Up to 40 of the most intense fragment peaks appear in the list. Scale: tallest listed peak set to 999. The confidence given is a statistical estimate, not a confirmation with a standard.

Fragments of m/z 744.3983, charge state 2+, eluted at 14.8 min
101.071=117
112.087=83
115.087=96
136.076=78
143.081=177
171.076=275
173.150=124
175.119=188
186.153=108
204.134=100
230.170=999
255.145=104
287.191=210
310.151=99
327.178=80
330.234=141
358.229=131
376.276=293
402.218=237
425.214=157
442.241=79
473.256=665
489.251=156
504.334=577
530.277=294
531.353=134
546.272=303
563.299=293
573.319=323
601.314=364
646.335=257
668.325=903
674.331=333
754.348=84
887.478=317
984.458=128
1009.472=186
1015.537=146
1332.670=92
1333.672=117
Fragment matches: y1 +K[TMT6plex] 376.276; y3 +GA 504.334; y7 887.478; y9 +GA 1015.537; b1 +[TMT6plex]-G 287.191; b2 +A 358.229; b3 +N[Deamidated] 473.256; b4 +G 530.277; b5 +A 601.314; b9 984.458; a2 330.234; a5 573.319; whole tag 230.170
ID: [TMT6plex]-GAN[Deamidated]GAPGNDGAK[TMT6plex]
Confidence: 0.99
Mods: a TMT 6/10/11-plex tag on the N-terminus, deamidation on N3 and a TMT 6/10/11-plex tag on K12
Formula: C56[13C]8H104N16[15N]2O22
Explained intensity: 48%
Bond coverage: 7 of 11
Species: Homo sapiens
Neutral mass: 1486.782 Da
Order not shown by the fragments: P6-D9, G10-A11

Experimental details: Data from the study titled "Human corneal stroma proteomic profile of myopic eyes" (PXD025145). Origin (species): Homo sapiens. Conditions of this sample: run type: fraction series; material: corneal stroma tissue (surgical lenticule); clinical group: myopia; tmt channels: low myopia (3 pools) and high myopia (3 pools); fraction: fraction 2. The enzyme used for digestion was trypsin. Acquisition: HCD on Q Exactive.